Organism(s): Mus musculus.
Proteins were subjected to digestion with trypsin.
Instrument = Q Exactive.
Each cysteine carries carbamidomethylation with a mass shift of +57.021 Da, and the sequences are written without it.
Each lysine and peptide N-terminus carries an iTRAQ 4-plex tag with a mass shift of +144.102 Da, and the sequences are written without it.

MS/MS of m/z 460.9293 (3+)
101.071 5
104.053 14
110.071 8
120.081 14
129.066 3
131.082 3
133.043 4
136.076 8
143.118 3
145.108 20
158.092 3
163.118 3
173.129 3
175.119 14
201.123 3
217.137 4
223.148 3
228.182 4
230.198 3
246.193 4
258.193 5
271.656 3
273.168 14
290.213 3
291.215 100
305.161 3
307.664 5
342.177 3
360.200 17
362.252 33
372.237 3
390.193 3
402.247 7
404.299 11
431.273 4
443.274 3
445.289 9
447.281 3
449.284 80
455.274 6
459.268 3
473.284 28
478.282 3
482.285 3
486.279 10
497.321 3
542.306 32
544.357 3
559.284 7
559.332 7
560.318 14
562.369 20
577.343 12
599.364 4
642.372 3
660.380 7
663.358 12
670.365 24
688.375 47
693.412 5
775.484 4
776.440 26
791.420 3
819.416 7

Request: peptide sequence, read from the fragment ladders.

The precursor sits at m/z 460.9293 with charge 3+, so the neutral mass is 1379.766 Da.

y series, read from the C-terminus, starting from water plus a proton (19.018):
y1 291.215: +272.197 = K(+144.10)
y2 362.252: +71.037 = A
y3 449.284: +87.032 = S
y4 562.369: +113.085 = L/I
y5 693.412: +131.043 = M
Subtracting the last y ion from MH+: 687.36 = residues left unassigned

Reading from the N-terminal end, the b series starts at a proton (1.007):
b1 273.168: +272.161 = Q with the terminal +144.10
b2 360.200: +87.032 = S
b3 473.284: +113.084 = L/I
b4 560.318: +87.034 = S
b5 688.375: +128.057 = Q
b6 819.416: +131.041 = M

QSLSQMLSAK matches; calculated mass 1379.769 Da. Telling L from I takes more than these masses.

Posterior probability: 99%
Explained peaks: imm(Q) = 101.071; imm(M) = 104.053; whole tag = 145.108; internal SL-CO = 173.129; internal SL = 201.123; b1 = 273.168; y1 = 291.215; b2 = 360.200; y2 = 362.252; y3-H2O = 431.273; a3 = 445.289; y3 = 449.284; b3-H2O = 455.274; b3 = 473.284; b4-H2O = 542.306; y4-H2O = 544.357; b4 = 560.318; y4 = 562.369; a5 = 660.380; b5-H2O = 670.365; b5 = 688.375; y5 = 693.412; a6 = 791.420; b6 = 819.416